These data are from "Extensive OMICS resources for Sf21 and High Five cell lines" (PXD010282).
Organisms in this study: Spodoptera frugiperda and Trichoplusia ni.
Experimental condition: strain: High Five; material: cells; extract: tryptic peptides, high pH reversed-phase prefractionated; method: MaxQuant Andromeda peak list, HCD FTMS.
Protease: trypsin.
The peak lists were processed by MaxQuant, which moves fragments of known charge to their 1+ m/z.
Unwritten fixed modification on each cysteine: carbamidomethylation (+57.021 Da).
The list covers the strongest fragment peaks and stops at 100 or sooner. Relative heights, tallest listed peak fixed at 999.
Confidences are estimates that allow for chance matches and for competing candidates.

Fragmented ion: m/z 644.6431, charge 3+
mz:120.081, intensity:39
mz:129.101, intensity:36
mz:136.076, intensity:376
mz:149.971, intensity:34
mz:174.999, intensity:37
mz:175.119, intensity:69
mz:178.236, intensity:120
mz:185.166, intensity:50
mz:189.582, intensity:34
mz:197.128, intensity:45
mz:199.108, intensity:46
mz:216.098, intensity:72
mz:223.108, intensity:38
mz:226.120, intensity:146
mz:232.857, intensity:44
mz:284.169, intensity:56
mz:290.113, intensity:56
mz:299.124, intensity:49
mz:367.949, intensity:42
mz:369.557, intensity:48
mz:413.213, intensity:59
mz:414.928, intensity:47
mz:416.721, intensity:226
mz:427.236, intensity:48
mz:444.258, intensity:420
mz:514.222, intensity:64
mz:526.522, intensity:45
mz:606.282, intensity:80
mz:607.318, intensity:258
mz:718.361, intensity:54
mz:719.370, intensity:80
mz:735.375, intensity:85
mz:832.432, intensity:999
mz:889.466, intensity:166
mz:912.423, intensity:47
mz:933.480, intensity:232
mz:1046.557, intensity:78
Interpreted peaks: 136.076: immonium Y, 175.119: y1, 199.108: int TP, 226.120: int PQ, 290.113: b3-H2O, 416.721: y7^2, 427.236: y4-NH3, 444.258: y4, 607.318: y5, 718.361: y6-NH3, 735.375: y6, 832.432: y7, 933.480: y8, 1046.557: y9
Putative peptide: GSYSYDNVLTPQYPTAR
Confidence: 90%
Mods: none | Elemental formula: C86H126N22O29 | Calculated mass: 1930.9061 Da | Mass error: +0.7 ppm | Share of listed intensity explained: 70% | Protein match: Protein anon-37Cs-like isoform X1 (LOC113508941, A0A7E5X3Y2)